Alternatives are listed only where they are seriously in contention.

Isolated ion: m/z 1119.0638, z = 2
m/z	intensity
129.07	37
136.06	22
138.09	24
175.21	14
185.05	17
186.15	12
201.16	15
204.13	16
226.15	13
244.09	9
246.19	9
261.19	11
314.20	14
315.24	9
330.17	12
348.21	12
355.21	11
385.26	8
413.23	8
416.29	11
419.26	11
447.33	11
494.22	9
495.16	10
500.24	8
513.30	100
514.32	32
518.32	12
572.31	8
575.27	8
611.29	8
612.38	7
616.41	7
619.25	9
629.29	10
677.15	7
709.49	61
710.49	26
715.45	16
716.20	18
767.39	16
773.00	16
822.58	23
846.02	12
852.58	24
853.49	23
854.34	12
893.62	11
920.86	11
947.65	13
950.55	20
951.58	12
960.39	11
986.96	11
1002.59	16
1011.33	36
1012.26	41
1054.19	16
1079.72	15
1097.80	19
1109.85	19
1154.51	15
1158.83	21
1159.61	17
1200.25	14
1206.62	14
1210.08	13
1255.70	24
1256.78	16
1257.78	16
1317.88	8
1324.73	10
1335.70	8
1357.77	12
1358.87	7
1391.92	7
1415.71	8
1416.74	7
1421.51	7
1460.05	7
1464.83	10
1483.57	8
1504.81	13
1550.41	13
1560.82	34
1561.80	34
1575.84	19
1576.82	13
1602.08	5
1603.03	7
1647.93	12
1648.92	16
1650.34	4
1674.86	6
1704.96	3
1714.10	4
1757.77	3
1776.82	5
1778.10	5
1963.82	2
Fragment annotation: y1 +R 175.21, y4 +GPS 416.29, y5 +P 513.30, y6 +V 612.38, y7 +P 709.49, y8 +L 822.58, y9 +A 893.62, y10 +G 950.55, y12 +QQ 1206.62, y13 +E 1335.70, y15 +PQ 1560.82, y16 +S 1647.93, y17 +E 1776.82, b2 +AE 201.16, b3 +L 314.20, b10 1159.61, b13 +QGA 1415.71, y2-H2O 244.09, b5-H2O 572.31, y5 iso1 514.32, y7 iso1 710.49, y10 iso1 951.58, b13 iso1 1416.74, y15 iso1 1561.80
Candidates:
1. AELFESPQEQQGALPVPGPSR: confident, 99%
Modified residues: none
Monoisotopic mass: 2236.1124 Da
Mass error: +0.3 ppm
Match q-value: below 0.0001
Source protein: DENN domain-containing protein 4B (Dennd4b, Q3U1Y4)
Location: 711-731
Protein's organism: Mus musculus

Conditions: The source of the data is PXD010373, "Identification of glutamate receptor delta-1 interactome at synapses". The sample was prepared from Mus musculus. The sample: strain: Swiss; material: brain synaptic membrane fraction; time: postnatal day 15; extract: immunoprecipitation, on-bead tryptic digest. The peptides result from digestion with trypsin. Instrument = Orbitrap Fusion Lumos; fragmentation = HCD. Fragment masses are of low resolution, good to about 0.5 m/z.